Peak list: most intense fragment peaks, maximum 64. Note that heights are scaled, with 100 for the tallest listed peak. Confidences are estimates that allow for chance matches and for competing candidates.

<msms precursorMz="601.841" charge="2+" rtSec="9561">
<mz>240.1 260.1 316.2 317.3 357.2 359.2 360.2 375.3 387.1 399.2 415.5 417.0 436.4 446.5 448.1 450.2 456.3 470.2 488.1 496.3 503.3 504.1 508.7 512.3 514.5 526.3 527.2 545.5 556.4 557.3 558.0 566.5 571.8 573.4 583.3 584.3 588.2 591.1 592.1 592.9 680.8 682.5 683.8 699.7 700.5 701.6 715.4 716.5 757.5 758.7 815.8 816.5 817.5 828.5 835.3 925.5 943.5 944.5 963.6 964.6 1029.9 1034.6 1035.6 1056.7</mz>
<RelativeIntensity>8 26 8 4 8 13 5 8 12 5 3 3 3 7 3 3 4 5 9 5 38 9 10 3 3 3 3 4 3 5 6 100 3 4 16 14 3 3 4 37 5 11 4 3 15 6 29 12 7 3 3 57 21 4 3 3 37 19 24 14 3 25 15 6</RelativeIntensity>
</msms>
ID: APAFTLVGADLK
Posterior probability: 99%
Modifications: none
Matched intensity: 81%
Observed mass: 1201.667 Da
Residues the ladder does not order: L6-V7
Ions assigned: b3+ at 240.1; y2+ at 260.1; y3-H2O+ at 357.2; a4+ at 359.2; y3+ at 375.3; b4+ at 387.1; b5-H2O+ at 470.2; b5+ at 488.1; y5+ at 503.3; y5+ isotope at 504.1; y11++ at 566.5; b6-H2O+ at 583.3; p-H2O++ at 592.9; b7-H2O+ at 682.5; b7+ at 700.5; b7+ isotope at 701.6; y7+ at 715.4; y7+ isotope at 716.5; b8+ at 757.5; b8+ isotope at 758.7; y8+ at 816.5; y8+ isotope at 817.5; b9+ at 828.5; b10-H2O+ at 925.5; b10+ at 943.5; b10+ isotope at 944.5; y9+ at 963.6; y9+ isotope at 964.6; y10+ at 1034.6; y10+ isotope at 1035.6; b11+ at 1056.7

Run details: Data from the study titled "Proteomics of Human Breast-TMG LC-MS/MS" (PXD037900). Sample conditions: organism: Homo sapiens; material: decellularized breast tissue extracellular matrix; method: nanoLC-MS/MS, LTQ-Orbitrap Elite. The peptides result from digestion with trypsin. Frag. method: CID. The fragment scans are low resolution (about ±0.5 m/z).